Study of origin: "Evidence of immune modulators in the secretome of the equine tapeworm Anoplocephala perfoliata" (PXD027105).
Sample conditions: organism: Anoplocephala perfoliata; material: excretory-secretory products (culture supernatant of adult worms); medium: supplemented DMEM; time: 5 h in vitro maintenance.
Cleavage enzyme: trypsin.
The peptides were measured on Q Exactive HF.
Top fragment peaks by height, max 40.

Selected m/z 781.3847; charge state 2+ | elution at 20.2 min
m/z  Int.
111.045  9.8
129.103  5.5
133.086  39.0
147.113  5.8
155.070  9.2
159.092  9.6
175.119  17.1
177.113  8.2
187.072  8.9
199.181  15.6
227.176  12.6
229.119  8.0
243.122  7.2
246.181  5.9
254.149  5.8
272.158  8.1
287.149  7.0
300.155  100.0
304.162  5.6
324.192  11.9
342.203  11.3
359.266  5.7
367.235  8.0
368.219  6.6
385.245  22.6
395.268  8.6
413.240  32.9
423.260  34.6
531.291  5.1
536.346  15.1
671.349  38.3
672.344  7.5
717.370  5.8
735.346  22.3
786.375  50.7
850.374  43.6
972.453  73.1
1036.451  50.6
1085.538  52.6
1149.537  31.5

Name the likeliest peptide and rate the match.
ADLILWN(+0.98)GM(+15.99)NLER (near certain, 99%)

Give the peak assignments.
159.092: Imm-W
175.119: y1
187.072: b2
199.181: internal LI-CO
227.176: internal LI
229.119: internal DL
272.158: a3
300.155: b3
304.162: y2
342.203: internal DLI
385.245: a4
413.240: b4
531.291: y4
671.349: y6-CH4SO
735.346: y6
786.375: y7-CH4SO
850.374: y7
972.453: y8-CH4SO
1036.451: y8
1085.538: y9-CH4SO
1149.537: y9

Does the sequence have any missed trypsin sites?
No, none.

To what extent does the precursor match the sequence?
The error is -3.7 ppm relative to the theoretical m/z of 781.3876.

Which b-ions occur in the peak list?
b2, b3 and b4.